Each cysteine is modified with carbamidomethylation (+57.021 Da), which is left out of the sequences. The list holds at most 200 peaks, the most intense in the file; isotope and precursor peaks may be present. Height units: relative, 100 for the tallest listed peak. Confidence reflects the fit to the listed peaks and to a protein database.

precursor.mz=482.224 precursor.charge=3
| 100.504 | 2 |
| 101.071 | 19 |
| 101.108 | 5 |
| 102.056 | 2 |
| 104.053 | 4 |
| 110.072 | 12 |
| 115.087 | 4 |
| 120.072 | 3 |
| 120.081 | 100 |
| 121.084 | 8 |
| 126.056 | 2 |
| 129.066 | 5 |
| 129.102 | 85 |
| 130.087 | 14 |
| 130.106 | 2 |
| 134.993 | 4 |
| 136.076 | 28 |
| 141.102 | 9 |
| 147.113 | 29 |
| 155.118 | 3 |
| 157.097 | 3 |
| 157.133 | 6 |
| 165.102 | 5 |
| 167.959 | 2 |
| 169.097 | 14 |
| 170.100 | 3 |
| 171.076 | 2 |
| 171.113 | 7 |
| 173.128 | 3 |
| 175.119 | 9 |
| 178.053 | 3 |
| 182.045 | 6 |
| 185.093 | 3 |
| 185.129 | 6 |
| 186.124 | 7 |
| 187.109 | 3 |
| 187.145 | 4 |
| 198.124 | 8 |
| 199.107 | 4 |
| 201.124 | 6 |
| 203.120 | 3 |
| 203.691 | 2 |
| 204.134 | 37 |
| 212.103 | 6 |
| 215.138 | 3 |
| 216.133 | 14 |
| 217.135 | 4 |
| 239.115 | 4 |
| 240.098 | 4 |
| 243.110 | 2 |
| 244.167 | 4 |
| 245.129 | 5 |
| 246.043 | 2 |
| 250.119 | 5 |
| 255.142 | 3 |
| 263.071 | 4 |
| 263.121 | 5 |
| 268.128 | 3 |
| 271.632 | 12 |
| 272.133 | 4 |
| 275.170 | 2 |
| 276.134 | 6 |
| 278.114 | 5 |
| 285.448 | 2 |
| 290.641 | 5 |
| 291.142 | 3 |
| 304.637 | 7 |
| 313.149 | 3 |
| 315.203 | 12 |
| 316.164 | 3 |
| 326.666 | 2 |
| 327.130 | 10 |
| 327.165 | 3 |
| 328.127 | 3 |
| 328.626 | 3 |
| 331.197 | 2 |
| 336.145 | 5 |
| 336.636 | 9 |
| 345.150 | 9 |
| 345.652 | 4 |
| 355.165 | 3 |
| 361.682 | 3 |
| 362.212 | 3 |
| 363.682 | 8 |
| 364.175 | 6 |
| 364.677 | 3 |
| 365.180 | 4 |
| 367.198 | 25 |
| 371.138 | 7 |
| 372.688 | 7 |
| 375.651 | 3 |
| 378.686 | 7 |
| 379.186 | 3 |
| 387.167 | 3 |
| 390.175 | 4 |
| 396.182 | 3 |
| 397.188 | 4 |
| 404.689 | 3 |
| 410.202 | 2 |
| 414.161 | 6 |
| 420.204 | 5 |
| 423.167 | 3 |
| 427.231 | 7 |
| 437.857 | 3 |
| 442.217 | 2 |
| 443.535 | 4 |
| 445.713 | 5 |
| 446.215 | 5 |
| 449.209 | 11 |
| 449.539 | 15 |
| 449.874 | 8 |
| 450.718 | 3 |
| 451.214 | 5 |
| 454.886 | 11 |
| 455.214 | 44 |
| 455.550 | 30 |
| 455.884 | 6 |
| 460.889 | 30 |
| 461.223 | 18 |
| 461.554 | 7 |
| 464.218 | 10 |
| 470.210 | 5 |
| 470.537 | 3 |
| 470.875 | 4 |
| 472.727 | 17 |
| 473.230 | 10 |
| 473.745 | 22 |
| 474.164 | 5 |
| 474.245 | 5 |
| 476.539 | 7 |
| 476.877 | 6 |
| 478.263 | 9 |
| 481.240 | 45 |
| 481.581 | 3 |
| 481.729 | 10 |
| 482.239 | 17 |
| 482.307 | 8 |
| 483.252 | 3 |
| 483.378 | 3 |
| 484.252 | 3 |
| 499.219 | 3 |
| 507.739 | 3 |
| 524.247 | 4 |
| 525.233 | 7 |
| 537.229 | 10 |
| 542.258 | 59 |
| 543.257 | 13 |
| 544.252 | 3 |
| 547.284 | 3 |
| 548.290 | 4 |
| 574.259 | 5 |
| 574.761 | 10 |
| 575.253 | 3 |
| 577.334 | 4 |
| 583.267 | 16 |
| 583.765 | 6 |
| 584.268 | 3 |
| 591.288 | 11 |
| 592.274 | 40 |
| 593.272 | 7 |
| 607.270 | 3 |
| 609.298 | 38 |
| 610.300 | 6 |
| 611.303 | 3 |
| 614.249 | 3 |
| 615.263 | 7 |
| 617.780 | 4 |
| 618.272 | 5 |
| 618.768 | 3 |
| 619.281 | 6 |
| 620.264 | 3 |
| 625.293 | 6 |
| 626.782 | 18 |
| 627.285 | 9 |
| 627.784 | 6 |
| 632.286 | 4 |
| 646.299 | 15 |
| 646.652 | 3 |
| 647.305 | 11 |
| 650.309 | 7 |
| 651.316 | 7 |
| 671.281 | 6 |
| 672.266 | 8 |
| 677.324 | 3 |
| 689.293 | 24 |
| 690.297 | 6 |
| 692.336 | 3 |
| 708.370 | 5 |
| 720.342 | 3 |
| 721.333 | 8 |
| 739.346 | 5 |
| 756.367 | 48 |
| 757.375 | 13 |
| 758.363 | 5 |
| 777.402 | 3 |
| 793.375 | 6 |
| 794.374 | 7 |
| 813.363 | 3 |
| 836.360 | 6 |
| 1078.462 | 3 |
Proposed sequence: KSPNDM(ox)FQNYGK 0.99
Modifications: oxidation on M6
Chemical formula: C62H93N17O21S
Explained intensity: 53%
Bonds covered: 9 of 11
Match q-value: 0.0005
Observed mass: 1443.650 Da
Stretches of unproven order: K1-S2, Q8-N9
Interpreted peaks: 147.113 is y1, 204.134 is y2, 367.198 is y3, 609.298 is y5, 756.367 is y6, 378.686 is y6²⁺, 615.263 is y10²⁺, 216.133 is b2, 157.097 is b3²⁺, 427.231 is b4, 542.258 is b5, 271.632 is b5²⁺, 689.293 is b6, 345.150 is b6²⁺, 836.360 is b7, 1078.462 is b9, 129.102 is y1-H2O, 130.087 is y1-NH3, 186.124 is y2-H2O, 187.109 is y2-NH3, 464.218 is y4-NH3, 592.274 is y5-NH3, 739.346 is y6-NH3, 583.267 is y10-CH4SO²⁺, 198.124 is b2-H2O, 199.107 is b2-NH3, 410.202 is b4-NH3, 524.247 is b5-H2O, 525.233 is b5-NH3, 263.121 is b5-NH3²⁺, 625.293 is b6-CH4SO, 671.281 is b6-H2O, 672.266 is b6-NH3, 336.145 is b6-H2O²⁺, 336.636 is b6-NH3²⁺, 101.108 is a1, 460.889 is parent-CH4SO³⁺, 185.093 is int SP, 212.103 is int PN, 243.110 is int QN, 250.119 is int NY-CO, 263.071 is int DM(ox), 276.134 is int FQ, 278.114 is int NY, 327.130 is int PND, 390.175 is int FQN, 414.161 is int SPND, 423.167 is int M(ox)FQ, 474.164 is int PNDM(ox), 101.071 is imm Q, 104.053 is imm M, 120.081 is imm F, 136.076 is imm Y, 121.084 is imm F isotope, 130.106 is y1-H2O isotope, 217.135 is b2 isotope, 272.133 is b5²⁺ isotope, 345.652 is b6²⁺ isotope, 379.186 is y6²⁺ isotope, 461.223 is parent-CH4SO³⁺ isotope, 461.554 is parent-CH4SO³⁺ 2nd isotope, 543.257 is b5 isotope, 583.765 is y10-CH4SO²⁺ isotope, 584.268 is y10-CH4SO²⁺ 2nd isotope, 593.272 is y5-NH3 isotope, 610.300 is y5 isotope, 611.303 is y5 2nd isotope, 690.297 is b6 isotope, 757.375 is y6 isotope

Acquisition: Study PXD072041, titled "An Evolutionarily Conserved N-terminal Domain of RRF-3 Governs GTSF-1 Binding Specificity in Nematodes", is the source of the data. The study's record names Caenorhabditis briggsae and Pristionchus pacificus. Conditions of this sample: material: whole animals (gravid adults); genotype: wild type; treatment: IgG control (rabbit IgG); time: adult; extract: immunoprecipitation. The protease used was trypsin. Fragment spectra were generated by HCD and measured on Q Exactive Plus.